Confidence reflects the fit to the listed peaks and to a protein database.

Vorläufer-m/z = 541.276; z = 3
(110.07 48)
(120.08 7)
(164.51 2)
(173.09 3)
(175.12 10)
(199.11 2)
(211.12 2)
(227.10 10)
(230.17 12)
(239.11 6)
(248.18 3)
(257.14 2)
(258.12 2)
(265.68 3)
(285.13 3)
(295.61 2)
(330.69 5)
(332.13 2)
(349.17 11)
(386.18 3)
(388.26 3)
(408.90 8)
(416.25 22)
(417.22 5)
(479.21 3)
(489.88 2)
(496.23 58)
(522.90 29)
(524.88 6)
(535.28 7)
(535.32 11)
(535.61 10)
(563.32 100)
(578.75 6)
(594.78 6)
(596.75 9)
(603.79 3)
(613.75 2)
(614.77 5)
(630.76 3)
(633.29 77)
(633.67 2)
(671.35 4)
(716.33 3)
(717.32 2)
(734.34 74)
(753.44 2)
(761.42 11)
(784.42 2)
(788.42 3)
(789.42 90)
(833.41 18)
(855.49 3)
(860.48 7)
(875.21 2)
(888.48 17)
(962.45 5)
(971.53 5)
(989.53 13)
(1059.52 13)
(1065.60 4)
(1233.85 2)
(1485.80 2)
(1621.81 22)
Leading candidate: [TMT6plex]-WFPEVTHFC[Propionamide]R, 99%
Mods: a TMT 6/10/11-plex tag on the N-terminus and propionamide on C9; Chemical formula: C74[13C]4H109N18[15N]O17S; Bond coverage: 9 of 9; Protein: Rho-related GTP-binding protein RhoF (Rhof, Q8BYP3); Taxon: Mus musculus; Measured neutral mass: 1620.806 Da
Peak annotations:
m/z 563.32: b2
m/z 789.42: b4
m/z 633.29: y4
m/z 734.34: y5
m/z 496.23: y3
m/z 110.07: immonium H
m/z 1621.81: parent
m/z 416.25: b1
m/z 833.41: y6
m/z 888.48: b5
m/z 989.53: b6
m/z 230.17: intact tag
m/z 761.42: a4
m/z 349.17: y2
m/z 535.32: a2
m/z 175.12: y1
m/z 227.10: internal PE
m/z 535.28: parent-H2O+++
m/z 120.08: immonium F
m/z 239.11: internal TH
m/z 962.45: y7
m/z 971.53: b6-H2O
m/z 603.79: y9++
m/z 716.33: y5-H2O
m/z 479.21: y3-NH3
m/z 388.26: a1
m/z 199.11: internal PE-CO
m/z 717.32: y5-NH3
m/z 211.12: internal TH-CO

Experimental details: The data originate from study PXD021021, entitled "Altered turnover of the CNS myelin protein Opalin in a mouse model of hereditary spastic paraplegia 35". This one is from Mus musculus. Conditions of this sample: material: brain myelin; mixed conditions: wild type and FA2H knockout at 6, 13 and 17 months. Protein digestion was performed with trypsin. For these measurements the instrument was LTQ Orbitrap Velos. Processing: isotope clusters collapsed and converted to charge 1; other peaks left as measured.